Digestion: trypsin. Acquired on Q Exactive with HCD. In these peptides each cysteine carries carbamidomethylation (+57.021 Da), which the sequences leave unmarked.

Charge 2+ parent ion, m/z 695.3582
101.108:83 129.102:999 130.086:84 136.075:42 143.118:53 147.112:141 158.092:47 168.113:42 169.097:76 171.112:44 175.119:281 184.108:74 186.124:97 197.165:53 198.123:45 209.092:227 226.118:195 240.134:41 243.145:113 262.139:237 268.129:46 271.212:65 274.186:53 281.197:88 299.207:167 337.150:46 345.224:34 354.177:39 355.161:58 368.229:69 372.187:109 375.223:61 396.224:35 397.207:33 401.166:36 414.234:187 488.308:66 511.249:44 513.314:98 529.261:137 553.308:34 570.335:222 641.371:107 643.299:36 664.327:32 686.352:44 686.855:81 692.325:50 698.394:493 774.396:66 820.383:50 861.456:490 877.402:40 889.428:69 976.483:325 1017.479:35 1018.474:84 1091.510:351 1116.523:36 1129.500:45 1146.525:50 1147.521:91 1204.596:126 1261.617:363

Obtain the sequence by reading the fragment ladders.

The precursor is at m/z 695.3582, its charge is 2+, and its neutral mass is 1388.702 Da.

The y ions, taken from the C-terminus, build up from water plus a proton (19.018):
y1 175.119: +156.101 = R
y2 274.186: +99.067 = V
y3 345.224: +71.038 = A
y5 513.314: +168.090 = a gap (could be A + P, in either order)
y6 570.335: +57.021 = G
y7 641.371: +71.036 = A
y8 698.394: +57.023 = G
y9 861.456: +163.062 = Y
y10 976.483: +115.027 = D
y11 1091.510: +115.027 = D
y12 1204.596: +113.086 = L/I
y13 1261.617: +57.021 = G
End of the y ladder to MH+: 128.09 = K

The b ladder begins at 1.007 (a proton) and is read from the N-terminus:
b2 186.124: +185.117 = a gap (could be G + K, in either order)
b3 299.207: +113.083 = L/I
b4 414.234: +115.027 = D
b5 529.261: +115.027 = D
b6 692.325: +163.064 = Y
b ion 820.383: +128.058 = a gap (could be Q, or A + G, in either order)
b ion 877.402: +57.019 = G
b ion 1116.523: +239.121 = an unresolved gap
How far from the last b ion to MH+ minus water? 255.18 = a gap (could be R + V, in either order)

From these steps alone: KGLDDYGAG[gap 168.090]AVR. L stands for leucine or isoleucine, which have the same mass.

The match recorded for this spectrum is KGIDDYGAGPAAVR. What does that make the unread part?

- PA: calculated 168.090, observed 168.090
Total: 1388.705 Da calculated, 1388.702 Da from the precursor.

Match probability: 99%
Fragment annotation:
698.394: y8
861.456: y9
1261.617: y13
1091.510: y11
976.483: y10
175.119: y1
570.335: y6
226.118: int(AGP)
414.234: b4
299.207: b3
529.261: b5
1204.596: y12
641.371: y7
513.314: y5
186.124: b2
281.197: b3-H2O
101.108: a1
169.097: b2-NH3
271.212: a3
274.186: y2
143.118: int(GI-CO)
692.325: b6
820.383: b8
158.092: y1-NH3
511.249: b5-H2O
171.112: int(GI)
686.352: p-H2O++
168.113: b2-H2O
136.075: Y immonium
240.134: int(PAA)
877.402: b9
401.166: int(GIDD)
1116.523: b12
396.224: b4-H2O
345.224: y3
553.308: y6-NH3
397.207: b4-NH3
664.327: a6